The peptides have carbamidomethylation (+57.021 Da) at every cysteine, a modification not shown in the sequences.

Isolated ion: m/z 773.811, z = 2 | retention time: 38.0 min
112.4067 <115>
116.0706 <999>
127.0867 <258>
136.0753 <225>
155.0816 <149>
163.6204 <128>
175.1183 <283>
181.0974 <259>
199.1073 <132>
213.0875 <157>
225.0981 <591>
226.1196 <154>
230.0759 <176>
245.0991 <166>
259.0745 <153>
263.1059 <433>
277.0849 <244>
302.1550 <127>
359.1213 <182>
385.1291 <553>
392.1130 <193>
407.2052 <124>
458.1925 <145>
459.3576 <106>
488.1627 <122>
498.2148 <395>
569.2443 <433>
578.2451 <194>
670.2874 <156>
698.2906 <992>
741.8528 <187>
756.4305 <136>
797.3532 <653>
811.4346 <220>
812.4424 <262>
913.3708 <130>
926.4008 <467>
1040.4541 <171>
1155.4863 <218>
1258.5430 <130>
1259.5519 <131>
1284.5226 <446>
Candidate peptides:
  SHCIAEVENDEM[Oxidation]P (0.90)
  SHCIAEVENDEMP[Oxidation] (0.10)
The doubt is over which residue is modified.
Elemental formula: C61H95N17O26S2; Monoisotopic mass: 1545.6076 Da; Matched intensity: 67%; Bond coverage: 11 of 12; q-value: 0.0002; Source protein: Albumin (ALB, P02768); Residues: 311-323; Order taken from the database: S1-H2
Interpreted peaks under the best match: 116.0706 -> y1 | 199.1073 -> y2-CH4SO | 225.0981 -> b2 | 230.0759 -> internal-ND | 259.0745 -> internal-EM[Oxidation]-H2O | 263.1059 -> y2 | 277.0849 -> internal-EM[Oxidation] | 359.1213 -> internal-END | 385.1291 -> b3 | 392.1130 -> internal-DEM[Oxidation] | 488.1627 -> internal-ENDE | 498.2148 -> b4 | 569.2443 -> b5 | 578.2451 -> b10^2 | 698.2906 -> b6 | 797.3532 -> b7 | 926.4008 -> b8 | 1040.4541 -> b9 | 1155.4863 -> b10 | 1284.5226 -> b11

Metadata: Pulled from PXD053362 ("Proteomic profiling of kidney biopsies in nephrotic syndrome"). The biological material was derived from Homo sapiens. Sample conditions: material: laser-microdissected kidney biopsy tissue (FFPE); clinical group: idiopathic nephrotic syndrome. Proteins were subjected to digestion with trypsin. Recorded with HCD fragmentation (instrument: Orbitrap Exploris 480).